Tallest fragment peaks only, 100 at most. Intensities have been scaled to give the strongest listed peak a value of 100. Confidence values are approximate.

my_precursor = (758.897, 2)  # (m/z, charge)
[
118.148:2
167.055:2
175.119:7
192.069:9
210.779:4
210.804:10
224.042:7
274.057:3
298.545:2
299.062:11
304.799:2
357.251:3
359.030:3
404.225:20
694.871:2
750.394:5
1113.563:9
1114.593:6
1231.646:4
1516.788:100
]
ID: ERGIWVVGTDASAR
ID confidence: 60%
Next best: none
Assigned peaks: 175.12 -> y1, 404.23 -> y4, 750.39 -> precursor-NH3++, 1113.56 -> b10, 1231.65 -> y12, 1516.79 -> precursor

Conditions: The sample material stems from Bacillus subtilis subsp. subtilis str. 168. Sample conditions: strain: 168. The digest was prepared with trypsin. Measured on Q Exactive.